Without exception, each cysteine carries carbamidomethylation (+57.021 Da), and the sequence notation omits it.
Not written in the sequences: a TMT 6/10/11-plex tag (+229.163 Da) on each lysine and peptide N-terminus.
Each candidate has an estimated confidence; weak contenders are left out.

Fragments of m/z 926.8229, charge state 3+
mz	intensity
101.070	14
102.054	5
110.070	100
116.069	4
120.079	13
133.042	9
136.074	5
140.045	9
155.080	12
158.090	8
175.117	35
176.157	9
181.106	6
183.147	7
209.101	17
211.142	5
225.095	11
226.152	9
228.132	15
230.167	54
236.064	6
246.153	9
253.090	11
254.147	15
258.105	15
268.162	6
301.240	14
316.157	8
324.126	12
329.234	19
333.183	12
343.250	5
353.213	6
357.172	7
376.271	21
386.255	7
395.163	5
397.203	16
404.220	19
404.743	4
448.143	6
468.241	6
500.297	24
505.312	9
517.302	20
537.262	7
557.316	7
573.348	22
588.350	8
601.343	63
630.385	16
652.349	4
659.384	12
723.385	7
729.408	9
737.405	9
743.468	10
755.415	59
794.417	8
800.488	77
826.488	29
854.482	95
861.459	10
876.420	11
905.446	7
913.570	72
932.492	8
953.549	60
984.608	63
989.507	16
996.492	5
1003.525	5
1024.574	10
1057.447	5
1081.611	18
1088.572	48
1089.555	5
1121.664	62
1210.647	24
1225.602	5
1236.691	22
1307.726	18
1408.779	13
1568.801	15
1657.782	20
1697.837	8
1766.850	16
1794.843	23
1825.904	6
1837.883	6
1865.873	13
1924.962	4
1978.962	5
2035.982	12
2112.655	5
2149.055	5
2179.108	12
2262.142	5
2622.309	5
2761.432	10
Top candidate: VGNTPGVVQECTADHAIGLLLASAR (very strong)
Modifications: only the fixed ones; Cleavages seen: 23 of 24; Source protein: Uncharacterized protein (NEMVEDRAFT_v1g174268, A7STU0); Location: 95-119; Species: Nematostella vectensis; Observed mass: 2777.447 Da
Identified fragments:
  175.117 y(1)
  246.153 y(2)
  333.183 y(3)
  404.220 y(4)
  517.302 y(5)
  630.385 y(6)
  743.468 y(7)
  800.488 y(8)
  913.570 y(9)
  984.608 y(10)
  1121.664 y(11)
  1236.691 y(12)
  1307.726 y(13)
  1408.779 y(14)
  1568.801 y(15)
  1697.837 y(16)
  1825.904 y(17)
  1924.962 y(18)
  1089.555 y(21)^2+
  1225.602 y(24)^2+
  329.234 b(1)
  386.255 b(2)
  500.297 b(3)
  601.343 b(4)
  755.415 b(6)
  854.482 b(7)
  953.549 b(8)
  1081.611 b(9)
  1210.647 b(10)
  1657.782 b(14)
  1794.843 b(15)
  1865.873 b(16)
  1978.962 b(17)
  2035.982 b(18)
  2149.055 b(19)
  2262.142 b(20)
  158.090 y(1)-NH3
  316.157 y(3)-NH3
  737.405 b(6)-H2O
  301.240 a(1)
  573.348 a(4)
  826.488 a(7)
  1766.850 a(15)
  1837.883 a(16)
  155.080 int(PG)
  181.106 int(HA-CO)
  209.101 int(HA)
  225.095 int(DH-CO)
  228.132 int(VQ)
  253.090 int(DH)
  254.147 int(PGV)
  258.105 int(QE)
  324.126 int(ADH)
  353.213 int(PGVV)
  357.172 int(VQE)
  395.163 int(ADHA)
  448.143 int(CTAD)
  101.070 imm. Q
  102.054 imm. E
  110.070 imm. H
  133.042 imm. C(cam)
  230.167 cleaved tag

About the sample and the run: The sample was obtained from Nematostella vectensis. Sample details: material: decellularized mesoglea (extracellular matrix). The enzyme used for digestion was trypsin. Instrument used: Q Exactive.